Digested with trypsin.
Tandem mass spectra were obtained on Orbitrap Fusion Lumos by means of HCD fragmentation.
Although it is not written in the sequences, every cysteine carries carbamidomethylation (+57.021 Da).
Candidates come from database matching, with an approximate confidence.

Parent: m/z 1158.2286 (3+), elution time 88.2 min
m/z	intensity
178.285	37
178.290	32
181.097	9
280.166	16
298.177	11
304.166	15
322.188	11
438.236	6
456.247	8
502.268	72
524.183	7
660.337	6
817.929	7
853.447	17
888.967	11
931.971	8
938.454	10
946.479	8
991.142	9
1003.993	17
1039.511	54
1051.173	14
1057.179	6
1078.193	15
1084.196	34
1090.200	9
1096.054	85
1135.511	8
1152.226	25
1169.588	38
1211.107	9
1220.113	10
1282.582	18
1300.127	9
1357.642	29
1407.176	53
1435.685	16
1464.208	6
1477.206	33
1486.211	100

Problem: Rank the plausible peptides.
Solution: AIHPQYLAQQISHFAADDAIFTCDVGTPTVW
How sure: almost certain
Other candidates: n/a

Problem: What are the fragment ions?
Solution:
1486.211  b27++
1096.054  b20++
502.268  y4
1039.511  b19++
1407.176  b25++
1169.588  b21++
1477.206  b27-H2O++
1357.642  b24++
1152.226  precursor-H2O+++
1282.582  y11
853.447  b15++
1003.993  b18++
280.166  internal PTV-H2O
1435.685  b26++
304.166  y2
1051.173  y28+++
322.188  b3
888.967  b16++
298.177  internal PTV
1220.113  b22++
1211.107  b22-H2O++
1300.127  b23++
1135.511  y10
946.479  b17++
817.929  b14++
524.183  internal FTCD
660.337  y6